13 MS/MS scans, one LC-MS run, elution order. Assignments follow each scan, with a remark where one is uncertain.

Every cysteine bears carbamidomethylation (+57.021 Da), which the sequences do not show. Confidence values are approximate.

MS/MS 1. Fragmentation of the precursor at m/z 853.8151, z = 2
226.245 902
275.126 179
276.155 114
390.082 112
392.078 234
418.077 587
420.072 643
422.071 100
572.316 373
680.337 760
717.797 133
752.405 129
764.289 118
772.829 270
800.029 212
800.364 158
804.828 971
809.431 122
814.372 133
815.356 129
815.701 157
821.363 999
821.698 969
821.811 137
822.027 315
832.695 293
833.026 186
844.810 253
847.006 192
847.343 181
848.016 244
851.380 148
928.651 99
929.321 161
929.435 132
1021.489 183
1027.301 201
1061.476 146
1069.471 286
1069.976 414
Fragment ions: no ion series assigned
Candidate: not identified
Precursor neutral mass: 1705.616 Da

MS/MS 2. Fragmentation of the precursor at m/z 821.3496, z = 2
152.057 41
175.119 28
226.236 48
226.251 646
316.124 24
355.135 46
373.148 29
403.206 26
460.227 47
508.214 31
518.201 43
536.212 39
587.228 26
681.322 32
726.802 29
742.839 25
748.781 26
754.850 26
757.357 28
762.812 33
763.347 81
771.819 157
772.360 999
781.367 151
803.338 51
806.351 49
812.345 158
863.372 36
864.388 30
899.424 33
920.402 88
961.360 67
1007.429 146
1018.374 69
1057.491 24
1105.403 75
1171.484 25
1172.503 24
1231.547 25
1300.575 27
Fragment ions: 175.119 y1; 681.322 y7; 899.424 y9; 1057.491 y11; 1231.547 y13; 961.360 b9; 1300.575 y14-H2O; 772.360 p-H3PO4 2+; 812.345 p-H2O 2+
Candidate: S(+79.97)RSSSSAAFSSSASSR
Confidence: 0.50
Next best: SRS(+79.97)SSSAAFSSSASSR [0.30]; SRSSS(+79.97)SAAFSSSASSR [0.05]
Too few site-determining ions to place the modification firmly.
Source protein: (thale cress) hypothetical protein (At1g10140, A0A178WBF3) | Precursor neutral mass: 1640.685 Da

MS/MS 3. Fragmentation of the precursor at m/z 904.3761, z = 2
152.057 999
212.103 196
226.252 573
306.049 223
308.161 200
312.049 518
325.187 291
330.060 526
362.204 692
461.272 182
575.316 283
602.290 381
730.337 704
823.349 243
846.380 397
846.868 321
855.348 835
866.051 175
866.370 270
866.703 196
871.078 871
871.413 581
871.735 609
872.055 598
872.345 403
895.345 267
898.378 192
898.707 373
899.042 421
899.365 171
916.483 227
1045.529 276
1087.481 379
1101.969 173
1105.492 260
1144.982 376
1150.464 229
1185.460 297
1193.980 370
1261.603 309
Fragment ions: 362.204 y3; 461.272 y4; 575.316 y5; 916.483 y8; 1045.529 y9; 1261.603 y11; 730.337 y13-H3PO4 2+
Candidate: YSS(+79.97)ESEENNLNVSQK
Confidence: 0.80
Next best: YS(+79.97)SESEENNLNVSQK [0.10]; YSSES(+79.97)EENNLNVSQK [0.05]
Too few site-determining ions to place the modification firmly.
Precursor neutral mass: 1806.738 Da

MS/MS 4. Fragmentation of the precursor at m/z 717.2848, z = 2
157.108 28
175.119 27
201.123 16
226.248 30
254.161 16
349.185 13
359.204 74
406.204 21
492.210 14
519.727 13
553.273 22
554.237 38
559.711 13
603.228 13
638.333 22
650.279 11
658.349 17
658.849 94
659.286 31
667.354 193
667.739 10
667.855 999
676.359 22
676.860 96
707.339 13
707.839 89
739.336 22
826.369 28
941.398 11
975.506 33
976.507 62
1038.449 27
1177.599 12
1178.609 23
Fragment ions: 175.119 y1; 349.185 y3; 406.204 y4; 553.273 y5; 739.336 y7; 826.369 y8; 941.398 y9; 1038.449 y10; 519.727 y10 2+; 603.228 y11 2+; 157.108 y1-H2O; 554.237 y11-H3PO4 2+; 201.123 a2
Candidate: EVS(+79.97)PDSGEFGSSR
Confidence: 0.90
Matched intensity: 13% | Cleavages seen: 9 of 12 | Precursor neutral mass: 1432.555 Da

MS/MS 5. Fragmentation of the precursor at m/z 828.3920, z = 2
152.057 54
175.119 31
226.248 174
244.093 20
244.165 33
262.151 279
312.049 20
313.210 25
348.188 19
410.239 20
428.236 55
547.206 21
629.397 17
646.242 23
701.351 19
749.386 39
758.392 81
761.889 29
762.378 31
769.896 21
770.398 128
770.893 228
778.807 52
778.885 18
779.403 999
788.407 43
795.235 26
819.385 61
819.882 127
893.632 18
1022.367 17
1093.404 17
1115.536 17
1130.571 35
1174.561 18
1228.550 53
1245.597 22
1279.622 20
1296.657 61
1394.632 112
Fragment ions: 175.119 y1; 262.151 y2; 1228.550 y10; 313.210 b2; 428.236 b3; 1394.632 b11; 1130.571 y10-H3PO4; 1245.597 y11-H3PO4; 701.351 y12-H3PO4 2+; 1296.657 b11-H3PO4; 779.403 p-H3PO4 2+; 819.385 p-H2O 2+; 819.882 p-NH3 2+
Candidate: RRDSEES(+79.97)LLLDSR
Confidence: 0.70
Next best: RRDS(+79.97)EESLLLDSR [0.25]
Too few site-determining ions to place the modification firmly.
Source protein: Folate-biopterin transporter 1, chloroplastic (At2g32040, Q9SKZ5) | Precursor neutral mass: 1654.769 Da

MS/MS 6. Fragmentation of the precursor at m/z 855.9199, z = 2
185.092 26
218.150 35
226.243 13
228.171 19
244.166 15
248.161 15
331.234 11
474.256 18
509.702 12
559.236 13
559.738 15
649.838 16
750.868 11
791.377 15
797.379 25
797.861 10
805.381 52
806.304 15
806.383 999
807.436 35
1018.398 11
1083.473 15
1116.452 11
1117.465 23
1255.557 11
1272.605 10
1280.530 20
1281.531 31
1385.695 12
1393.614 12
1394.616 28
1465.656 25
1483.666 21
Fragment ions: 244.166 y2; 1083.473 y11; 1255.557 y13; 1483.666 y15; 806.383 y16 2+; 228.171 b2; 1272.605 y14-H3PO4; 1385.695 y15-H3PO4; 1465.656 y15-H2O; 797.379 y16-H2O 2+
Candidate: VKLDTASDSGAAIAS(+79.97)PK
Confidence: 0.65
Next best: VKLDTASDS(+79.97)GAAIASPK [0.10]; VKLDTAS(+79.97)DSGAAIASPK [0.10]
Too few site-determining ions to place the modification firmly.
Precursor neutral mass: 1709.825 Da

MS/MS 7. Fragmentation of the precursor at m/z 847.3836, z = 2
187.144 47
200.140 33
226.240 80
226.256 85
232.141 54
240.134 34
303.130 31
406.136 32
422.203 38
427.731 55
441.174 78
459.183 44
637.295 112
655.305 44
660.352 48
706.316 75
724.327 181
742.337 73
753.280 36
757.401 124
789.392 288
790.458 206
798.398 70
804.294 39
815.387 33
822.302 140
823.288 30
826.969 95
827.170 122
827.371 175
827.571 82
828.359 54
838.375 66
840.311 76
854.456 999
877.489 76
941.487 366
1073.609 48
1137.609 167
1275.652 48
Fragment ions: 232.141 y2; 660.352 y6; 757.401 y7; 854.456 y8; 427.731 y8 2+; 941.487 y9; 1137.609 y11; 303.130 b4; 753.280 b8; 840.311 b9; 790.458 y8-CH4SO; 877.489 y9-CH4SO; 1073.609 y11-CH4SO; 459.183 b6-H3PO4; 655.305 b8-H3PO4; 742.337 b9-H3PO4; 822.302 b9-H2O; 798.398 p-H3PO4 2+; 815.387 p-CH4SO 2+; 838.375 p-H2O 2+
Candidate: TGGSSS(+79.97)PVSPPPAM(+15.99)IGR
Confidence: 0.65
Next best: TGGSS(+79.97)SPVSPPPAM(+15.99)IGR [0.25]
Too few site-determining ions to place the modification firmly.
Precursor neutral mass: 1692.753 Da

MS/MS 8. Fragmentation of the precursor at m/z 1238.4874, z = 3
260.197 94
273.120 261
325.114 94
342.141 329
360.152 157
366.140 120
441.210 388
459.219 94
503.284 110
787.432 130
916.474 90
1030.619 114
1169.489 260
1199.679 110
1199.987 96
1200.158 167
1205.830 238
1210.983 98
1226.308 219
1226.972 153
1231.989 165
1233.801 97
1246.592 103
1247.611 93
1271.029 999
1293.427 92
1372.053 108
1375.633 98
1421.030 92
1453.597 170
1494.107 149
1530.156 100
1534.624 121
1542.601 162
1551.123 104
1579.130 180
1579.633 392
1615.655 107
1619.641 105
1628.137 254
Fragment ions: 1293.427 y11; 1421.030 y26 2+; 1542.601 y29 2+; 1628.137 y31 2+; 273.120 b3; 360.152 b4; 459.219 b5; 1372.053 y26-H3PO4 2+; 1579.130 y31-H3PO4 2+; 342.141 b4-H2O; 441.210 b5-H2O; 1205.830 p-H3PO4 3+; 1579.633 y31-H3PO4 2+ iso1
Candidate: SNASVGNGSVEDANTDASEVSKDDAGPAS(+79.97)EEEKS(+79.97)EA
Confidence: 0.40
Precursor neutral mass: 3712.440 Da

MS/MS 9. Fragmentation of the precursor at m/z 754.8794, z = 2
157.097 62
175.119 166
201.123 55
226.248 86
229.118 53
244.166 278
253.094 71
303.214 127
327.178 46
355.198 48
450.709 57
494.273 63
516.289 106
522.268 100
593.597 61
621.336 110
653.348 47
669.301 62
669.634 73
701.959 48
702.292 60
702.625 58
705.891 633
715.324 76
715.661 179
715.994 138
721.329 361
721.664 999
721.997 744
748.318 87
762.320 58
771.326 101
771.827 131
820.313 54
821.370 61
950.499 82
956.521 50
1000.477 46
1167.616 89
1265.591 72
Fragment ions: 244.166 y2; 956.521 y8; 1265.591 b11; 355.198 y3-H2O; 1167.616 b11-H3PO4; 705.891 p-H3PO4 2+
Candidate: KSAS(+79.97)VGNWILEPK
Confidence: 0.35
Next best: KS(+79.97)ASVGNWILEPK [0.25]
Too few site-determining ions to place the modification firmly.
Precursor neutral mass: 1507.744 Da

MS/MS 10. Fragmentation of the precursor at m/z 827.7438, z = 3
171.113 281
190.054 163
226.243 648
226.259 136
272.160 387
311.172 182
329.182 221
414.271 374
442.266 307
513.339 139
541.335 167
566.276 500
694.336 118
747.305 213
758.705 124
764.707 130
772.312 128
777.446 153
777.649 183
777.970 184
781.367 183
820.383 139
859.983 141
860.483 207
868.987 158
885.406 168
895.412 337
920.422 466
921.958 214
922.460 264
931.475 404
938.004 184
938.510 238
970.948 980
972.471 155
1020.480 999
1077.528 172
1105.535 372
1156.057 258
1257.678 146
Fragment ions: 931.475 y9; 1257.678 y12; 820.383 y15 2+; 920.422 y17 2+; 970.948 y18 2+; 1020.480 y19 2+; 1105.535 y21 2+; 1156.057 y22 2+; 171.113 b2; 272.160 b3; 329.182 b4; 442.266 b5; 541.335 b6; 921.958 y18-H3PO4 2+; 311.172 b4-H2O; 414.271 a5; 513.339 a6; 922.460 y18-H3PO4 2+ iso1
Candidate: GITGLVTAETNS(+79.97)PTKPSDAVSVEK
Confidence: 0.80
Next best: GITGLVTAET(+79.97)NSPTKPSDAVSVEK [0.05]
Too few site-determining ions to place the modification firmly.
Precursor neutral mass: 2480.210 Da

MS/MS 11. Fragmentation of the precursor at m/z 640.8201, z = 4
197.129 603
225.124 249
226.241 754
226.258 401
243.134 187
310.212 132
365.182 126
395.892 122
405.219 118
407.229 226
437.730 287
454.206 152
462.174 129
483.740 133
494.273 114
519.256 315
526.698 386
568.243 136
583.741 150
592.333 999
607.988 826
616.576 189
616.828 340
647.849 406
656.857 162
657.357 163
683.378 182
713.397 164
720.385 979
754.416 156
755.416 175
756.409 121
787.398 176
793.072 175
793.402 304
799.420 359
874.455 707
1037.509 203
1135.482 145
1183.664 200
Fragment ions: 874.455 y8; 437.730 y8 2+; 494.273 y9 2+; 1183.664 y11; 592.333 y11 2+; 656.857 y12 2+; 713.397 y13 2+; 1135.482 b10; 568.243 b10 2+; 647.849 y12-H2O 2+; 483.740 b9-H3PO4 2+; 1037.509 b10-H3PO4; 519.256 b10-H3PO4 2+; 197.129 int(PV); 225.124 int(IE-H2O); 243.134 int(IE); 310.212 int(PVI); 657.357 y12 2+ iso1
Candidate: LSGYHT(+79.97)PVEAIEPVIPHHELGGK
Confidence: 0.65
Next best: LS(+79.97)GYHTPVEAIEPVIPHHELGGK [0.20]
Too few site-determining ions to place the modification firmly.
Precursor neutral mass: 2559.251 Da

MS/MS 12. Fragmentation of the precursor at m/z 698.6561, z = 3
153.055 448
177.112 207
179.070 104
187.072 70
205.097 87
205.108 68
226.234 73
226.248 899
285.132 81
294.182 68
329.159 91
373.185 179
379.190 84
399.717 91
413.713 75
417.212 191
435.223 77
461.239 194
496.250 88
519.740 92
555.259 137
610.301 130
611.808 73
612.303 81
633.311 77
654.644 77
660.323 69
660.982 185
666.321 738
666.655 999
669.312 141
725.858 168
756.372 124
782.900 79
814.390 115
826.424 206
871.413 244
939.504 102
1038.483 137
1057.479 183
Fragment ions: 294.182 y2; 610.301 y5; 379.190 y6 2+; 814.390 y7; 871.413 y8; 1057.479 y10; 826.424 b7-H3PO4; 413.713 b7-H3PO4 2+; 939.504 b8-H3PO4
Candidate: NFRPES(+79.97)LLGEGGFGCVFK
Confidence: 0.90
Matched intensity: 16% | Cleavages seen: 6 of 17 | Precursor neutral mass: 2092.946 Da

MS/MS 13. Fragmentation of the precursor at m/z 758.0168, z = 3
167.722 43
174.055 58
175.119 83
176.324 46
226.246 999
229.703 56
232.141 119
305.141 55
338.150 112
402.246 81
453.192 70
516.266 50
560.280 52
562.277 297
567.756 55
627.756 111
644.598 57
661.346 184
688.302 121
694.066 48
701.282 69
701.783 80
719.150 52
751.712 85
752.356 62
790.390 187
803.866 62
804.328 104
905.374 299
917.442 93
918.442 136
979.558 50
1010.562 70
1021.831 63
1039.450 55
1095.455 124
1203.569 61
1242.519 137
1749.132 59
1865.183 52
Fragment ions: no ion series assigned
Candidate: none found
Precursor neutral mass: 2271.029 Da

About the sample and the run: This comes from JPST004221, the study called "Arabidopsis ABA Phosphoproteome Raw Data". The sample was taken from Arabidopsis thaliana. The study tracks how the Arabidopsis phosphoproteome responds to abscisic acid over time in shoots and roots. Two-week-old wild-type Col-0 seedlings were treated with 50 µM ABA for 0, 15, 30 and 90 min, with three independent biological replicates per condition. Sample details: strain: Col-0; genotype: wild type; material: shoot; treatment: abscisic acid (ABA); dose: 50 µM; time: 90 min; extract: phosphopeptide enrichment (HAMMOC). Protease used: trypsin. Peptides were fragmented with HCD and the spectra were recorded on Q Exactive.